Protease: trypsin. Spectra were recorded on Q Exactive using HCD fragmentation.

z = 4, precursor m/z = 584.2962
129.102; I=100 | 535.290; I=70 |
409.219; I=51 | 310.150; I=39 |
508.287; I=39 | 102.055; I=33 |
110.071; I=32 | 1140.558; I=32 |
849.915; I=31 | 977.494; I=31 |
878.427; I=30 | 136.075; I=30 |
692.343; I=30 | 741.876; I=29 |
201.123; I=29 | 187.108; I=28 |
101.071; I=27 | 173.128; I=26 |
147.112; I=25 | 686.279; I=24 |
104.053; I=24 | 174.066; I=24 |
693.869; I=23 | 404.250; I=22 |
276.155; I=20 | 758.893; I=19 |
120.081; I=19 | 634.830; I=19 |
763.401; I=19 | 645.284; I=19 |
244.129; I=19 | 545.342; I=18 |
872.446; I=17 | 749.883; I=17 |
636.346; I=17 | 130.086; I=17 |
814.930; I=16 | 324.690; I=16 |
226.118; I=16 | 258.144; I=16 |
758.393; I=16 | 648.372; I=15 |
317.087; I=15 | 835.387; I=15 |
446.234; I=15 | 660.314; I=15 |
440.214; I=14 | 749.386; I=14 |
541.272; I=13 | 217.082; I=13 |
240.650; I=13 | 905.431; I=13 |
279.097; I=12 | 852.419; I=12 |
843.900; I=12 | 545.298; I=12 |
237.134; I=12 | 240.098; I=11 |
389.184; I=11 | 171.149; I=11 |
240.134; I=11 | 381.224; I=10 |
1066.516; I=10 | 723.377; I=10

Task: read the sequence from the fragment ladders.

The precursor ion (m/z 584.2962, charge 4+) has a neutral mass of 2333.156 Da.

The y series is read from the C-terminus and starts from water plus a proton (19.018):
y1 147.112: +128.094 = K
y2 276.155: +129.043 = E
y3 404.250: +128.095 = K
y4 535.290: +131.040 = M
y5 648.372: +113.082 = L/I
y6 763.401: +115.029 = D
y7 878.427: +115.026 = D
y8 977.494: +99.067 = V
y9 1140.558: +163.064 = Y
Beyond the last y ion, up to the whole peptide (MH+): 1193.60 = an unresolved gap

b series, reading in from the N-terminus, initial value a proton (1.007):
b 310.150: +309.143 = an unresolved gap
b 409.219: +99.069 = V
b 508.287: +99.068 = V
b 636.346: +128.059 = Q
b 723.377: +87.031 = S
b 852.419: +129.042 = E
b 1066.516: +214.097 = possibly D + V

Given the precursor mass, the b ion at 1066.516 and the y ion at 1140.558 break bonds that are 128.10 apart: K

That gives [309.143 Da]VVQSE[214.097 Da]KYVDDLMKEK; these steps do not settle the rest. L = Leu or Ile.

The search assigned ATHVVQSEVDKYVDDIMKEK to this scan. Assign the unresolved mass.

309.143: ATH, 309.144 by calculation
214.097: VD, 214.095 by calculation
Calculated mass 2333.157 Da; observed 2333.156 Da.

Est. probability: 99%
Identified fragments:
m/z 147.112: y_1
m/z 276.155: y_2
m/z 404.250: y_3
m/z 535.290: y_4
m/z 648.372: y_5
m/z 324.690: y_5^2+
m/z 763.401: y_6
m/z 878.427: y_7
m/z 977.494: y_8
m/z 1140.558: y_9
m/z 634.830: y_10^2+
m/z 692.343: y_11^2+
m/z 741.876: y_12^2+
m/z 849.915: y_14^2+
m/z 541.272: y_18^4+
m/z 310.150: b_3
m/z 409.219: b_4
m/z 508.287: b_5
m/z 636.346: b_6
m/z 723.377: b_7
m/z 852.419: b_8
m/z 1066.516: b_10
m/z 843.900: b_15^2+
m/z 129.102: y_1-H2O
m/z 130.086: y_1-NH3
m/z 258.144: y_2-H2O
m/z 905.431: y_15-NH3^2+
m/z 835.387: b_8-NH3
m/z 381.224: a_4
m/z 217.082: internal SE
m/z 237.134: internal HV
m/z 244.129: internal DK
m/z 389.184: internal MKE
m/z 101.071: immonium Q
m/z 102.055: immonium E
m/z 104.053: immonium M
m/z 110.071: immonium H
m/z 136.075: immonium Y